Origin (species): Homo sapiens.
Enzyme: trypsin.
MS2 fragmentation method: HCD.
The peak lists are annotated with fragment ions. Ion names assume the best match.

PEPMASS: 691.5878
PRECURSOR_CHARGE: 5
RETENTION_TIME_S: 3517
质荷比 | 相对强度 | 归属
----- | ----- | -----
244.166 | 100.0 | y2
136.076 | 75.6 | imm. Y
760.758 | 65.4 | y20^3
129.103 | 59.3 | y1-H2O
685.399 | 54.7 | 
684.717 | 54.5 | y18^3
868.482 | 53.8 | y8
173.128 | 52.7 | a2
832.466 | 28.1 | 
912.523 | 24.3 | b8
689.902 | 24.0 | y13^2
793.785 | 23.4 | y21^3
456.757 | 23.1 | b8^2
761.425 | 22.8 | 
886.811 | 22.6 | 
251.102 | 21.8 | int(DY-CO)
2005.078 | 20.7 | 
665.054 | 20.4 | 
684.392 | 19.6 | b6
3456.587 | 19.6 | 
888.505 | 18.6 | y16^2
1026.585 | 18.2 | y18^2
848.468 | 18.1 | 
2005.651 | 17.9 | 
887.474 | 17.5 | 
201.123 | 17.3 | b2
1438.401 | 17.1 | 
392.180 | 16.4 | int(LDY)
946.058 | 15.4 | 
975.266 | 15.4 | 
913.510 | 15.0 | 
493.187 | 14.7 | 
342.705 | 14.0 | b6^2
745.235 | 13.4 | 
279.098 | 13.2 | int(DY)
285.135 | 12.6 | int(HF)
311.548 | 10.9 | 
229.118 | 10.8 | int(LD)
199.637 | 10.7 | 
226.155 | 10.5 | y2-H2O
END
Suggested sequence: SLKNLQLDYVDLYLIHFPVSVKPGEEVIPK, 0.90
Modifications: none | Theoretical neutral mass: 3452.8959 Da | Mass error: +1.9 ppm | Intensity explained: 67% | Backbone bonds with an ion: 10 of 29 | Precursor neutral mass: 3452.903 Da | Order taken from the database: S1-L2, K3-Q6, L7-D8, D11-L12, Y13-L14, I15-F17, P18-K22, P23-I28, P29-K30